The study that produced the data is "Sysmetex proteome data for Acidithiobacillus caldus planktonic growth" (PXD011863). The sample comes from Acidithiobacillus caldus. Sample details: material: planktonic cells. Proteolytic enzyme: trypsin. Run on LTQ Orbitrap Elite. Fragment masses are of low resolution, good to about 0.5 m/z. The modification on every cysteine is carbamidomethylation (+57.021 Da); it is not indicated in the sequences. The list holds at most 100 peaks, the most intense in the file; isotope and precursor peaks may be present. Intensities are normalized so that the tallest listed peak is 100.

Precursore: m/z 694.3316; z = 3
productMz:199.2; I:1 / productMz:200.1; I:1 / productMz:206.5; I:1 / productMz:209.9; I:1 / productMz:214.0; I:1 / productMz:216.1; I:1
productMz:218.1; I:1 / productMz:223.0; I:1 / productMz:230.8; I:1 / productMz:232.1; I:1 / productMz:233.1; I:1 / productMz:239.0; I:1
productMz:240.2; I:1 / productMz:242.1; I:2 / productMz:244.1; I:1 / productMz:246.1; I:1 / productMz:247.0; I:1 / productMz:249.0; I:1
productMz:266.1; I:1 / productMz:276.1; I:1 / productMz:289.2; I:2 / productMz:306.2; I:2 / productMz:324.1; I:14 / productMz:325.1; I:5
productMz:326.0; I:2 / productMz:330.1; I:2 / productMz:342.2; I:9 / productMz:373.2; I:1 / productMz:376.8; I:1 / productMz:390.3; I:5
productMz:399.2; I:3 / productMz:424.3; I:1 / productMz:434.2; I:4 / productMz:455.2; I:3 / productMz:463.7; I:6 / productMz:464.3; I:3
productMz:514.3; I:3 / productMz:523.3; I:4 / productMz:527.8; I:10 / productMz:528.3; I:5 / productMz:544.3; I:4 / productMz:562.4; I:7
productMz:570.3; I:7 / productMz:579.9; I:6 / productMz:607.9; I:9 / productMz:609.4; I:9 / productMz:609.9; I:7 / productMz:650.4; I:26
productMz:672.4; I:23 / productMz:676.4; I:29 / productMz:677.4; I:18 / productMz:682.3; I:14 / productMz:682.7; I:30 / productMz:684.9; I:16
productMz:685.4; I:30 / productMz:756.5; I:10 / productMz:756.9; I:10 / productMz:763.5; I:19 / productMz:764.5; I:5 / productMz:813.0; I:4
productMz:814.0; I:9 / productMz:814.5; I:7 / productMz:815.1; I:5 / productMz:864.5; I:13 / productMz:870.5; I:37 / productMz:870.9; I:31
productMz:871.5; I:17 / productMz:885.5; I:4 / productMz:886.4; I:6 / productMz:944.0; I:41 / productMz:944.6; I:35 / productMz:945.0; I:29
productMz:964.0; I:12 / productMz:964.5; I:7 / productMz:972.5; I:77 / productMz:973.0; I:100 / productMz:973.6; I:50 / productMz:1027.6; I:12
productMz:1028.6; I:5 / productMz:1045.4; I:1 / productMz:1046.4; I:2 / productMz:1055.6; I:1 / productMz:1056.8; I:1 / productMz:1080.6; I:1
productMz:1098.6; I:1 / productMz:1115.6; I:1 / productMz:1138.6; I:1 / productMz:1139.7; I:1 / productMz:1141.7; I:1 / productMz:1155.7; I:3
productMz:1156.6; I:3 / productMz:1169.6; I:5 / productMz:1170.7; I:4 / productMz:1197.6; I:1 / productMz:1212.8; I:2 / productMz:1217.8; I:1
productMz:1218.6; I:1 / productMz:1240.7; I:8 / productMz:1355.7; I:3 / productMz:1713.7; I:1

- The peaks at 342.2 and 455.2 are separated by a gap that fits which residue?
  Between the peaks lies a gap of 113.0, matching leucine or isoleucine (L/I), for which the residue mass is 113.1.

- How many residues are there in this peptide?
  Residue count: 18.

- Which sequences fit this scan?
  HGFIDRAEQYTNSQGTTR 0.99

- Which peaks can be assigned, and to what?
  - 324.1: b3-H2O
- 342.2: b3
- 399.2: b7²⁺
- 434.2: y4
- 455.2: b4
- 463.7: b8²⁺
- 514.3: y9²⁺
- 527.8: b9²⁺
- 562.4: y5
- 570.3: b5
- 609.4: b10²⁺
- 756.5: y13²⁺
- 763.5: y7
- 764.5: y7 iso1
- 814.0: y14²⁺
- 864.5: y8
- 870.5: y15²⁺
- 944.0: y16²⁺
- 972.5: y17²⁺
- 1027.6: y9
- 1028.6: y9 iso1
- 1155.7: y10
- 1355.7: y12

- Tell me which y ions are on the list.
  y4, y5, y7, y8, y9, y10, y12, y13, y14, y15, y16 and y17.

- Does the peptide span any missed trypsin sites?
  Yes: after R6 (1 in all).

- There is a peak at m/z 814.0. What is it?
  The peak at m/z 814.0 is the ion y14²⁺, which here means the last 14 residues (DRAEQYTNSQGTTR), charge 2+.

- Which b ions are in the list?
  b3, b4, b5, b7, b8, b9 and b10.